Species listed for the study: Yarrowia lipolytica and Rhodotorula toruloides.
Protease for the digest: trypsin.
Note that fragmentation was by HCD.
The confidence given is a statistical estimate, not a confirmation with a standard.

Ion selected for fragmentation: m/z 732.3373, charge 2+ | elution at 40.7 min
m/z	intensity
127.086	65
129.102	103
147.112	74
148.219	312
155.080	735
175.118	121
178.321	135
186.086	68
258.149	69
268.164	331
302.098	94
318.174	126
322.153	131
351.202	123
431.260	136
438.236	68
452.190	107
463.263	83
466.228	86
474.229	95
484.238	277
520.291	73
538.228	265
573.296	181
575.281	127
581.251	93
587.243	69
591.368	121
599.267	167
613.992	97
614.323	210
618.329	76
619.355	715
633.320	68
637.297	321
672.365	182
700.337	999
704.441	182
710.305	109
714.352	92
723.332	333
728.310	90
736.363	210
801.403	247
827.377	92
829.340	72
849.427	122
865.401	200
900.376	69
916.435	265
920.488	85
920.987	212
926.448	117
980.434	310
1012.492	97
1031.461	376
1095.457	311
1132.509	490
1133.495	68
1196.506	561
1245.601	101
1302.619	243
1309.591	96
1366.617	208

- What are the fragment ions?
  - 700.337: precursor-CH4SO^2
- 155.080: b2
- 1196.506: y10
- 1132.509: y10-CH4SO
- 1031.461: y9-CH4SO
- 723.332: precursor-H2O^2
- 268.164: b3
- 637.297: y5
- 1095.457: y9
- 980.434: y8
- 484.238: b5
- 916.435: y8-CH4SO
- 538.228: y4
- 801.403: y7-CH4SO
- 1302.619: y12-CH4SO
- 736.363: y6
- 1366.617: y12
- 865.401: y7
- 672.365: y6-CH4SO
- 573.296: y5-CH4SO
- 599.267: b6
- 322.153: y2
- 351.202: b4-H2O
- 175.118: y1
- 926.448: b9
- 710.305: b7-H2O
- 1309.591: y11
- 474.229: y4-CH4SO
- 581.251: b6-H2O
- 827.377: b8
- 728.310: b7
- 466.228: b5-H2O
- 127.086: a2

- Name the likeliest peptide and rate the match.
  PGLTDDEVVSEM[Oxidation]R 0.99

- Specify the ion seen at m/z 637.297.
  Peak m/z 637.297 -> y5: the last 5 residues (VSEMR), charge 1+.

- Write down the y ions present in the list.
  y1, y2, y4, y5, y6, y7, y8, y9, y10, y11 and y12.

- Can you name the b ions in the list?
  b2, b3, b5, b6, b7, b8 and b9.